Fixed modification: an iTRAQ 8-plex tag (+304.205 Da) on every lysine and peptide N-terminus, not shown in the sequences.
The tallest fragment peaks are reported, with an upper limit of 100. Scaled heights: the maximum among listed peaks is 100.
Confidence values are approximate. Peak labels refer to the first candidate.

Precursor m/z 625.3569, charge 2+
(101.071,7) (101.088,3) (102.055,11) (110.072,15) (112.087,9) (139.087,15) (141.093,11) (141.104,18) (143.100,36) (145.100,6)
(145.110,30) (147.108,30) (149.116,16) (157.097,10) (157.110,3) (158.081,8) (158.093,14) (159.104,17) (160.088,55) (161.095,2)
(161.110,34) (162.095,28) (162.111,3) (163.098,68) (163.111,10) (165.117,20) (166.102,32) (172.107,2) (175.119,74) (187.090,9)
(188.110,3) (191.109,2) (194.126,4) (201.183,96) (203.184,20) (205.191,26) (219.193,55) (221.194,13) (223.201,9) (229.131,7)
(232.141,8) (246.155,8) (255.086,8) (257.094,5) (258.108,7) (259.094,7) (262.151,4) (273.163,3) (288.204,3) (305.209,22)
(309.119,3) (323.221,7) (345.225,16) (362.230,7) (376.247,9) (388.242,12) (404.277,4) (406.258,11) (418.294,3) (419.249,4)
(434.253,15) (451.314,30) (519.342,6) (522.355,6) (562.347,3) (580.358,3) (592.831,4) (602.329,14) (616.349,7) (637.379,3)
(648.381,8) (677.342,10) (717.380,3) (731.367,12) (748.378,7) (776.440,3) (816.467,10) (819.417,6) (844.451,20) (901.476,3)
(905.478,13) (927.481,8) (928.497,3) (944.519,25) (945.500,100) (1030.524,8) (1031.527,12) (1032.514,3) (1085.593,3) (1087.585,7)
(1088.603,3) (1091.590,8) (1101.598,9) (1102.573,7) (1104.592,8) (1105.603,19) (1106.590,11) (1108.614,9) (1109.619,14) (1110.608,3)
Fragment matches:
101.071 → Q immonium
102.055 → E immonium
112.087 → R-NH3 immonium
157.110 → y1-H2O
158.093 → y1-NH3
175.119 → y1
229.131 → y2-NH3
246.155 → y2
305.209 → tag ion
345.225 → y3
406.258 → b1
519.342 → b2
602.329 → y5
616.349 → p-H2O^2+
648.381 → b3
731.367 → y6
776.440 → b4
844.451 → y7
905.478 → b5
Peptide call: TLEQEVAR
Confidence: 90%
Calculated monoisotopic mass: 1248.6981 Da
Explained intensity: 19%
Cleavages seen: 7 of 7
Protein match: ELKS/RAB6-interacting/CAST family member 1a (A0A3Q1FU62)
Position in protein: 721-728
Precursor neutral mass: 1248.699 Da
Residues the ladder does not order: none

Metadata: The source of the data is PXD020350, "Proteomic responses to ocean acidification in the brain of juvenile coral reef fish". Sample: Acanthochromis polyacanthus. Conditions of this sample: material: whole brain; time: juvenile, 5 weeks old; extract: protein, tryptic peptides, SCX fractionated; mixed channels: control and elevated CO2 (short-term, long-term, inter-generational) for sensitive and tolerant parental phenotypes. Protease: trypsin. Recorded on Q Exactive HF.